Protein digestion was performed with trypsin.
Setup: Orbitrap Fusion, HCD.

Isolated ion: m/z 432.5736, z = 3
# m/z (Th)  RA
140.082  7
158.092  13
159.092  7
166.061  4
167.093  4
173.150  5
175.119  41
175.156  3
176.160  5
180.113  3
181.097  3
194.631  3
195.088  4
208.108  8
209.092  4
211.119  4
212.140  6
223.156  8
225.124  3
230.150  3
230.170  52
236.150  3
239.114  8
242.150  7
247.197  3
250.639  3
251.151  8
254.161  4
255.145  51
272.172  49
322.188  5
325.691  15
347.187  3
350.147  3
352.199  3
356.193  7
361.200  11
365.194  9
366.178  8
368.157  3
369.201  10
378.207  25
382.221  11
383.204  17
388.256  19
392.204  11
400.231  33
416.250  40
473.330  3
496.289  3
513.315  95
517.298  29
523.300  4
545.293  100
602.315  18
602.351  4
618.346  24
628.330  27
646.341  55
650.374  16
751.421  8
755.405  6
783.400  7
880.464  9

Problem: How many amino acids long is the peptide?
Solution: Peptide length = 8 residues.

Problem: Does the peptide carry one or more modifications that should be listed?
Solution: Yes, it is modified: a TMT 6/10/11-plex tag on the N-terminus.

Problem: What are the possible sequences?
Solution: (+229.16)-WETHLQPR
Estimated confidence: 99%
Alternatives: none close

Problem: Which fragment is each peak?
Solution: 175.119 is y1 | 272.172 is y2 | 400.231 is y3 | 513.315 is y4 | 650.374 is y5 | 325.691 is y5^2 | 751.421 is y6 | 880.464 is y7 | 416.250 is b1 | 545.293 is b2 | 646.341 is b3 | 783.400 is b4 | 392.204 is b4^2 | 158.092 is y1-17 | 254.161 is y2-18 | 255.145 is y2-17 | 382.221 is y3-18 | 383.204 is y3-17 | 496.289 is y4-17 | 628.330 is b3-18 | 388.256 is a1 | 517.298 is a2 | 618.346 is a3 | 755.405 is a4 | 211.119 is int TH-28 | 223.156 is int HL-28 | 239.114 is int TH | 242.150 is int LQ | 251.151 is int HL | 350.147 is int ETH-18 | 352.199 is int THL | 368.157 is int ETH | 159.092 is imm W | 230.170 is cleaved tag

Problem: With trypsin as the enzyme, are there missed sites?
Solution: There are none.